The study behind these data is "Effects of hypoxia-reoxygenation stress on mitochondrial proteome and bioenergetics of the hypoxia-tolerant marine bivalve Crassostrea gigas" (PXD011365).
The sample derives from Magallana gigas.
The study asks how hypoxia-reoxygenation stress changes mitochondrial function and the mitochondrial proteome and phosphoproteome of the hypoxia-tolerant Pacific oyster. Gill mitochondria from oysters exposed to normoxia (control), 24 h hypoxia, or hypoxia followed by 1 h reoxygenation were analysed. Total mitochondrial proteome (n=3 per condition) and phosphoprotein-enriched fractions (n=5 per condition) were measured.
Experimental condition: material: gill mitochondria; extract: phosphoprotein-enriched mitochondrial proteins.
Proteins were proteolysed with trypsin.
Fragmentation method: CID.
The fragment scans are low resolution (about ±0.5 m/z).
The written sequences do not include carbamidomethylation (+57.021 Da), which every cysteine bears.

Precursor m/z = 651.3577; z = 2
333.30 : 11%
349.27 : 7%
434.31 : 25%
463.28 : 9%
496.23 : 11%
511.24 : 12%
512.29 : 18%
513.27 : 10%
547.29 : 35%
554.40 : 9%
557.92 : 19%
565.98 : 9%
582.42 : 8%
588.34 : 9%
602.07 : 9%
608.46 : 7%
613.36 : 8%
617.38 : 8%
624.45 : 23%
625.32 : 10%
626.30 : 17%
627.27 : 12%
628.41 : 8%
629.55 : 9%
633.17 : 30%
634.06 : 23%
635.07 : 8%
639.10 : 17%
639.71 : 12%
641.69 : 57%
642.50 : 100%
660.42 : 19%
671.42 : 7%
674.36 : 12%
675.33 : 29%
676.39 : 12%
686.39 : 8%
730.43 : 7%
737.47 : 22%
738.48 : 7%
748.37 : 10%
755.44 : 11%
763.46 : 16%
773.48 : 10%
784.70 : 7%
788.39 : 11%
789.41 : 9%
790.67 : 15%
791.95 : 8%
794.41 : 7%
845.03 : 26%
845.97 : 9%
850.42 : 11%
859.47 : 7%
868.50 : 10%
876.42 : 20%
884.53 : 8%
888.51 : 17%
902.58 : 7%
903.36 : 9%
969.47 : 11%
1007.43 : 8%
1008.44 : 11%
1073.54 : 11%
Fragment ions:
- y(3) +GTR, 333.30
- y(4) +T, 434.31
- y(5) +I, 547.29
- y(6) +I, 660.42
- y(7) +L, 773.48
- y(8) +D, 888.51
- y(10) +NA, 1073.54
- b(7), 755.44
- b(8) +I, 868.50
- b(9) +T, 969.47
- b(5)-H2O, 511.24
- b(5)-NH3, 512.29
- b(7)-H2O, 737.47
- b(8)-H2O, 850.42
- parent-H2O^2, 642.50
Suggested sequence: EVNADLIITGTR
P(correct): 0.99
Mods: none
Chemical formula: C55H96N16O20
Share of listed intensity explained: 34%
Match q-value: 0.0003